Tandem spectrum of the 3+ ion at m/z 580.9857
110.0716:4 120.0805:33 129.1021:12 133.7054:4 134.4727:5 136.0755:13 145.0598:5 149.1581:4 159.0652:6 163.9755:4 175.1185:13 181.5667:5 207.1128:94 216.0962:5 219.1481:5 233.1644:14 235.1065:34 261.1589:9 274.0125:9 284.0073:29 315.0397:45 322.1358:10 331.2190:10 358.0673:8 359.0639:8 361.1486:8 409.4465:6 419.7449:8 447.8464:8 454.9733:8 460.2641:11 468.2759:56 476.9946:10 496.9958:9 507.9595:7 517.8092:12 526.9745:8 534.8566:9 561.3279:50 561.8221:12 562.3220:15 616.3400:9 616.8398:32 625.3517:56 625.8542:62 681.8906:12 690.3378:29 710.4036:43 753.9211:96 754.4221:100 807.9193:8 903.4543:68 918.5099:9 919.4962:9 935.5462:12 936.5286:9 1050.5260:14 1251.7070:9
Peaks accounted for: 120.0805 Imm-F, 145.0598 int SG, 175.1185 y1, 207.1128 a2, 216.0962 int QS, 235.1065 b2, 322.1358 b3, 331.2190 y2, 361.1486 b4-H2O, 419.7449 y7++, 460.2641 y3, 468.2759 y8++, 517.8092 y9++, 561.3279 y10++, 616.3400 y11-H2O++, 616.8398 y11-NH3++, 625.3517 y11++, 625.8542 y11++ M+1, 681.8906 y12++, 710.4036 y13++, 753.9211 y14++, 754.4221 y14++ M+1, 903.4543 b9, 918.5099 y8-NH3, 935.5462 y8
Possible sequences: {"SFSGLQSVPPLAPERR": "99%"}
Elemental formula: C77H125N23O23
Share of listed intensity explained: 70%
Backbone bonds with an ion: 11 of 15
Source protein: Oxidative stress-responsive serine-rich protein 1 (OSER1, Q9NX31)
Residues: 216-231
Protein's organism: Homo sapiens
Observed mass: 1739.935 Da

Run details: Sample: Homo sapiens. Fragmentation: HCD.